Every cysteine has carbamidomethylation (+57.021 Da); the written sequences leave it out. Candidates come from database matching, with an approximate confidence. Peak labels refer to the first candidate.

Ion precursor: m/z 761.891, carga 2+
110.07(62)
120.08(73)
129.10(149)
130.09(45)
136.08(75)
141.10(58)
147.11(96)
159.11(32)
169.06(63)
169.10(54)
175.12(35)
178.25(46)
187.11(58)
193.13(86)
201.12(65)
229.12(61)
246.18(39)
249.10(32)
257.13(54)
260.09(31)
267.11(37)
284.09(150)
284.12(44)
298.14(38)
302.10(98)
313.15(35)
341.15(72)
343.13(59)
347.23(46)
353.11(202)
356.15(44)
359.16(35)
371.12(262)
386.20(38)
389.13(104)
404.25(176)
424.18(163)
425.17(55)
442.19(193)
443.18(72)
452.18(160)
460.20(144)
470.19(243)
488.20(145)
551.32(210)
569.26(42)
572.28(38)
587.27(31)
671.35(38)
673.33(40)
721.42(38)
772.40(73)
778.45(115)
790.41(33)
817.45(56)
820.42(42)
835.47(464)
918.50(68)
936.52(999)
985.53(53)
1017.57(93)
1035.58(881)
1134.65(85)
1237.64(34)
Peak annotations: 147.11 [y1 +K] | 246.18 [y2 +V] | 347.23 [y3 +T] | 404.25 [y4 +G] | 551.32 [y5 +F] | 721.42 [y7 +GI] | 778.45 [y8 +G] | 835.47 [y9 +G] | 936.52 [y10 +T] | 1035.58 [y11 +V] | 1134.65 [y12 +V] | 302.10 [b3 +EGD] | 389.13 [b4 +S] | 488.20 [b5 +V] | 587.27 [b6 +V] | 129.10 [y1-H2O] | 130.09 [y1-NH3] | 918.50 [y10-H2O] | 1017.57 [y11-H2O] | 169.06 [b2-H2O] | 284.09 [b3-H2O] | 371.12 [b4-H2O] | 470.19 [b5-H2O] | 569.26 [b6-H2O] | 460.20 [a5] | 159.11 [int SV-CO] | 169.10 [int SV-H2O] | 187.11 [int SV] | 201.12 [int VT] | 260.09 [int GDS] | 359.16 [int GDSV] | 120.08 [imm. F]
Plausible peptides:
1. EGDSVVTGGGIFGTVK, probability 99%
Modifications: none; Formula: C66H107N17O24; Monoisotopic mass: 1521.7675 Da; Explained intensity: 71%; From protein: Sec translocon accessory complex subunit YajC (yajC, A0A1P8JK14); Protein positions: 56-71; Measured neutral mass: 1521.767 Da; Order not fixed by the main ion series: E1-D3, G10-I11

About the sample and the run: The material is from Prevotella intermedia ATCC 25611 = DSM 20706. Sample conditions: strain: ATCC 25611. The proteins had been digested by trypsin. These spectra were measured on Orbitrap Fusion Lumos.